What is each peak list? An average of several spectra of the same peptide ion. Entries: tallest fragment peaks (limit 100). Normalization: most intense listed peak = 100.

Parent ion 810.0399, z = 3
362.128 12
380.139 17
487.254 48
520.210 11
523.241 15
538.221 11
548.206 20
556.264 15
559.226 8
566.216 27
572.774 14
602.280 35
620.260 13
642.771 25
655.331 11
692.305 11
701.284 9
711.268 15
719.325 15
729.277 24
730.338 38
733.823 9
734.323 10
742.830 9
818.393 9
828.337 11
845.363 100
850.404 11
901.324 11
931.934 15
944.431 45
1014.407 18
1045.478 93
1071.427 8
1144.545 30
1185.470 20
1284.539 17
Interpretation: ESYWYN(+0.98)GIGNVVTVDQDPNTR
Confidence: very high, 99%
Formula: C106H154N28O38
Calculated mass: 2427.0979 Da
Intensity explained: 82%
Order not shown by the fragments: E1-Y3, N6-G7, P18-R21
Annotated peaks:
ion	m/z
y4	487.254
y5 +D	602.280
y6 +Q	730.338
y7 +D	845.363
y8 +V	944.431
y9 +T	1045.478
y9(2+)	523.241
y10 +V	1144.545
y10(2+)	572.774
y16(2+)	850.404
y17(2+) +Y	931.934
b3 +ESY	380.139
b4 +W	566.216
b5 +Y	729.277
b7 +N(+0.98)G	901.324
b8 +I	1014.407
b9 +G	1071.427
b10 +N	1185.470
b11 +V	1284.539
y7-17	828.337
b3-18	362.128
b4-18	548.206
b5-18	711.268
a4	538.221
a5	701.284

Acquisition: The sample comes from Zea mays. Precursors were fragmented using CID.